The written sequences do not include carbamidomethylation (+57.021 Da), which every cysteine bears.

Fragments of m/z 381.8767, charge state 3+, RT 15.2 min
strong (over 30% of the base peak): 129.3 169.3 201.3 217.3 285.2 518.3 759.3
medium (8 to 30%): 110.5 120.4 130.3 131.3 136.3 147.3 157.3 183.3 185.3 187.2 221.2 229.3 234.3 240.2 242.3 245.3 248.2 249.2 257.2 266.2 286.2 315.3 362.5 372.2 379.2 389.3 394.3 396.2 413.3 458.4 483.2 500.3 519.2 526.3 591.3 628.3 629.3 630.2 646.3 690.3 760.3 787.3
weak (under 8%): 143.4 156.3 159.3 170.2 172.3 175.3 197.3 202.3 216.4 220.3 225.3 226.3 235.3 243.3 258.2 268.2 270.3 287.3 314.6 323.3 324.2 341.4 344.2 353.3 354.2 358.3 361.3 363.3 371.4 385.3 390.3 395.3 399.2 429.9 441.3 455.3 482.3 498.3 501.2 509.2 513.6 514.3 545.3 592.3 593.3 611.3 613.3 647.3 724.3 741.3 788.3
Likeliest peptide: VEGVLQHFSK
Assignment confidence: 99%
Next best: none
Theoretical neutral mass: 1142.6084 Da | Matched intensity: 23% | Backbone bonds with an ion: 6 of 9 | Species: Drosophila melanogaster
Fragment assignments:
  147.3 y1
  234.3 y2
  518.3 y4
  646.3 y5
  759.3 y6
  458.4 y8^2
  229.3 b2
  385.3 b4
  498.3 b5
  500.3 y4-H2O
  201.3 a2
  519.2 y4 13C
  647.3 y5 13C
  760.3 y6 13C

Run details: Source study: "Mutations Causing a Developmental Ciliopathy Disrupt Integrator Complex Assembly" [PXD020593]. Species listed for the study: Drosophila melanogaster and Homo sapiens. enzyme=trypsin. Which instrument? Orbitrap Fusion. MS2 resolution: low (0.5 m/z tolerance).